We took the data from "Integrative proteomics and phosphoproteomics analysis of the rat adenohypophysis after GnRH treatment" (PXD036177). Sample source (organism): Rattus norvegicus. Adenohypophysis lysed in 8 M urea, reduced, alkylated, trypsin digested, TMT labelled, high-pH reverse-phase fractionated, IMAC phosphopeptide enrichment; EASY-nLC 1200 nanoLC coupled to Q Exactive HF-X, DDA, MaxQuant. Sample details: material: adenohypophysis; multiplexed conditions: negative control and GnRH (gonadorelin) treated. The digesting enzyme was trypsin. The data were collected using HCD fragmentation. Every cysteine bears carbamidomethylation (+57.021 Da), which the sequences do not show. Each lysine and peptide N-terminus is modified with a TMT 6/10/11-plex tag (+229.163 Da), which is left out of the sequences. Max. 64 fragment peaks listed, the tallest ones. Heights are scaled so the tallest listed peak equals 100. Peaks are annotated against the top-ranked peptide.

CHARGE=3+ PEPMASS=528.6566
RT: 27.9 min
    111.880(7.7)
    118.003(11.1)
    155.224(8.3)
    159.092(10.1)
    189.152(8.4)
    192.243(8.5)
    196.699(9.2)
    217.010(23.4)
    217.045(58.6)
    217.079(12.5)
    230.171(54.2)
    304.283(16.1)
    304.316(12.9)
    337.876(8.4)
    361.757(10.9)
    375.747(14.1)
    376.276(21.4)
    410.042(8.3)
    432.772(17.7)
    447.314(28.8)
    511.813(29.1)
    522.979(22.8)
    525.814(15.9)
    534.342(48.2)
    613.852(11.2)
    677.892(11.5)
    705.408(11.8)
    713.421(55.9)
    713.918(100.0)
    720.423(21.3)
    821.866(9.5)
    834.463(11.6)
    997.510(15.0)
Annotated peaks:
230.171 whole tag
534.342 y3+
447.314 y2+
522.979 p-NH3+++
376.276 y1+
720.423 y4+
432.772 b3++
525.814 b4++
375.747 b2++
834.463 y5+
159.092 imm W
Candidate sequences:
1) KYNWSAK	confident, 99%
Molecular formula: C66[13C]12H121N14[15N]3O17
Calculated mass: 1582.9440 Da
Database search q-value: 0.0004
Neutral mass: 1582.948 Da